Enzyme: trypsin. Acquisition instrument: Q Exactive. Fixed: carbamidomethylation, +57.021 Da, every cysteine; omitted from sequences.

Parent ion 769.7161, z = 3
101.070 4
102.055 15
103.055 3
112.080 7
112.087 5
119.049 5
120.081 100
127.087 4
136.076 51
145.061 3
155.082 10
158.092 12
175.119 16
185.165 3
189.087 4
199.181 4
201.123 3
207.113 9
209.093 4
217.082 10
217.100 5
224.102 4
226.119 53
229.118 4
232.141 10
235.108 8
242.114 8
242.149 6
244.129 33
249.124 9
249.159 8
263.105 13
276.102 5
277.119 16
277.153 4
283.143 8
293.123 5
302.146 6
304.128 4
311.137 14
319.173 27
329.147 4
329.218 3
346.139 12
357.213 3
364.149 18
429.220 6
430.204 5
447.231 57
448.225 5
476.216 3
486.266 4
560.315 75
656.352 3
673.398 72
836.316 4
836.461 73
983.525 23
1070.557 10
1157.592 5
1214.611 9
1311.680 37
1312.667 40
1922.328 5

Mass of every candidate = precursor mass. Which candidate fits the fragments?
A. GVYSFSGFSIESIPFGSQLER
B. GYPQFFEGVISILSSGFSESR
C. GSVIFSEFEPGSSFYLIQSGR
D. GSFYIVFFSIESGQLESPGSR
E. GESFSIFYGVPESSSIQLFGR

C, peptide GSVIFSEFEPGSSFYLIQSGR.

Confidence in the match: 0.99
Marked peaks: 101.070 is imm(Q), 102.055 is imm(E), 112.087 is imm(R-NH3), 120.081 is imm(F), 127.087 is PG-CO internal, 136.076 is imm(Y), 145.061 is b2, 155.082 is PG internal, 158.092 is y1-NH3, 175.119 is y1, 189.087 is SE-CO internal, 207.113 is FS-CO internal, 217.082 is SE internal, 224.102 is PGS-H2O internal, 226.119 is b3-H2O, 232.141 is y2, 235.108 is FS internal, 242.114 is PGS internal, 242.149 is IQ internal, 244.129 is b3, 249.124 is EF-CO internal, 249.159 is YL-CO internal, 277.119 is EF internal, 277.153 is YL internal, 283.143 is FY-CO internal, 302.146 is y3-NH3, 311.137 is FY internal, 319.173 is y3, 329.147 is PGSS internal, 329.218 is a4, 346.139 is FSE-H2O internal, 357.213 is b4, 364.149 is FSE internal, 429.220 is y4-H2O, 430.204 is y4-NH3, 447.231 is y4, 476.216 is PGSSF internal, 486.266 is b5-H2O, 560.315 is y5, 673.398 is y6, 836.461 is y7, 983.525 is y8, 1070.557 is y9, 1157.592 is y10, 1214.611 is y11, 1311.680 is y12